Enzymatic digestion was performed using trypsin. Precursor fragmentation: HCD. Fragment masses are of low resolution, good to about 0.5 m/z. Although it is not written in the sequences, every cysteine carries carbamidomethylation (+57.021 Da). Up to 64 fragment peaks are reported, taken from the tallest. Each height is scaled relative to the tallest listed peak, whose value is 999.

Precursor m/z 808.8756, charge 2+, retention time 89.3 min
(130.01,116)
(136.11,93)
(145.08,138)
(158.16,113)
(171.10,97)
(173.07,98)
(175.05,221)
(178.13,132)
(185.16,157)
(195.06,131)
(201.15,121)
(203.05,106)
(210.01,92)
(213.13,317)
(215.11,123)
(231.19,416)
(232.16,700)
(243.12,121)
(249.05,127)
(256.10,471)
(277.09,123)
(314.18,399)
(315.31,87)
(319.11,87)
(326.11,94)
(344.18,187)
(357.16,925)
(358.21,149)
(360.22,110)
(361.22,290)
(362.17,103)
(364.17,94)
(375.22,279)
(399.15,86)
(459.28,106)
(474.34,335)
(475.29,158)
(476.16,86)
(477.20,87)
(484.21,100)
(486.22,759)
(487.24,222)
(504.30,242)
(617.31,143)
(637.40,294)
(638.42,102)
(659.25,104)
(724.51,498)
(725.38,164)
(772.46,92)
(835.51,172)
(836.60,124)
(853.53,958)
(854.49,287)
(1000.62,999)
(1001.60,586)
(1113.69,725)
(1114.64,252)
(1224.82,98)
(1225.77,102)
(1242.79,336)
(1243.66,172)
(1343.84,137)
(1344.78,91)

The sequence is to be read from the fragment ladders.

The precursor at m/z 808.8756, charge 2+, has a neutral mass of 1615.737 Da.

Here is the y series, read from the C-terminus and starting from water plus a proton (19.018):
y2 232.16: +213.14 = perhaps G + R, or N + V (order unknown)
y3 361.22: +129.06 = E
y4 474.34: +113.12 = L/I
y5 637.40: +163.06 = Y
y6 724.51: +87.11 = S
y7 853.53: +129.02 = E
y8 1000.62: +147.09 = F
y9 1113.69: +113.07 = L/I
y10 1242.79: +129.10 = E
y11 1343.84: +101.05 = T
The last y ion falls 272.90 short of MH+, which corresponds to perhaps C(+57.02) + L/I, or S + W (order unknown)

b series, read from the N-terminus, starting from a proton (1.007):
b(n) 145.08: +144.07 = perhaps G + S (order unknown)
b(n) 375.22: +230.14 = perhaps D + D, or E + T, or M + V (order unknown)
b(n) 504.30: +129.08 = E
b(n) 617.31: +113.01 = L/I

Joining the ladders at b 145.08 and y 1343.84: 128.83 = E

Result: [144.07 Da]ETELFESYLE[213.14 Da], incomplete where a mass is shown. Leu and Ile weigh the same, so both are written L.

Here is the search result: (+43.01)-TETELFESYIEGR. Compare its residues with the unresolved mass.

144.07 = (+43.01)-T (calculated 144.053)
213.14 = GR (calculated 213.123)
Peptide mass: 1615.737 Da (calculated).

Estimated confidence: 90%
Fragment ions: imm Y (136.11), b1 (145.08), y1-17 (158.16), y2 (232.16), b2-18 (256.10), b3-18 (357.16), b3-18+i (358.21), y3 (361.22), y3+i (362.17), b3 (375.22), y4 (474.34), b4-18 (486.22), b4-18+i (487.24), b4 (504.30), b5 (617.31), y5 (637.40), y5+i (638.42), y6 (724.51), y6+i (725.38), y7-18 (835.51), y7 (853.53), y7+i (854.49), y8 (1000.62), y8+i (1001.60), y9 (1113.69), y9+i (1114.64), y10 (1242.79), y10+i (1243.66), y11 (1343.84), y11+i (1344.78)